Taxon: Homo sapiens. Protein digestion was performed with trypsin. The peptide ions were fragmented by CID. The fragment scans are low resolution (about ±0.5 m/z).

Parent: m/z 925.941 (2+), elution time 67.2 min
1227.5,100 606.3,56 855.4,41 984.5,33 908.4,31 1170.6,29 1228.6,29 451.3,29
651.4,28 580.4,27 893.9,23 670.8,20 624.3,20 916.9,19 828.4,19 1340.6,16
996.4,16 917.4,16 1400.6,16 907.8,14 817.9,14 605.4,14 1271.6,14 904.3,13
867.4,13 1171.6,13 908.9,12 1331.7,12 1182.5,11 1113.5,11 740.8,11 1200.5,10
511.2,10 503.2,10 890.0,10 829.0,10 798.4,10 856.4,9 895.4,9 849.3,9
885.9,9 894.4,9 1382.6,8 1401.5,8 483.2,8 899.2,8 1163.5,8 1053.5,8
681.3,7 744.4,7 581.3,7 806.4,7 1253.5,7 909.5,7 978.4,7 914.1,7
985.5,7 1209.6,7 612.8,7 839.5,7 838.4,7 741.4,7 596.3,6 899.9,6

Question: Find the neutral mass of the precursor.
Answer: 1849.867 Da, found by subtracting 1.00728 from the m/z and multiplying the difference by 2.

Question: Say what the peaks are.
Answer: 1227.5 = y(9); 606.3 = b(5)-H2O; 855.4 = y(5); 984.5 = y(6); 1170.6 = y(8); 1228.6 = y(9) M+1; 451.3 = y(1); 651.4 = y(3); 580.4 = y(2); 670.8 = y(10)^2; 624.3 = b(5); 916.9 = prec-H2O^2; 1340.6 = y(10); 996.4 = b(9); 1400.6 = b(13); 817.9 = y(12)^2; 1271.6 = b(12); 867.4 = b(8); 1171.6 = y(8) M+1; 1182.5 = b(11)-H2O; 1113.5 = y(7); 1200.5 = b(11); 511.2 = b(4); 798.4 = y(4); 856.4 = y(5) M+1; 849.3 = b(8)-H2O; 1382.6 = b(13)-H2O; 1401.5 = b(13) M+1; 483.2 = a(4); 1053.5 = b(10); 681.3 = b(6); 744.4 = y(11)^2; 581.3 = y(2) M+1; 1253.5 = b(12)-H2O; 978.4 = b(9)-H2O; 985.5 = y(6) M+1; 1209.6 = y(9)-H2O; 839.5 = a(8); 838.4 = y(5)-NH3; 596.3 = a(5)

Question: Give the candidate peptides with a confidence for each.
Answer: TDFFIGGEEGM(+15.99)AEK(+304.21)
Match confidence: firm, 99%

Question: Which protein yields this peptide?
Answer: Nuclear migration protein nudC (NUDC, Q9Y266), residues 40 to 53.

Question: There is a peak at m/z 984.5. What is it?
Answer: m/z 984.5 corresponds to y(6), i.e. the last 6 residues (EGMAEK), charge 1+.

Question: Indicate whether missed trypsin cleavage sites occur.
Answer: None.

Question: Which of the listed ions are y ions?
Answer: y1, y2, y3, y4, y5, y6, y7, y8, y9, y10, y11 and y12.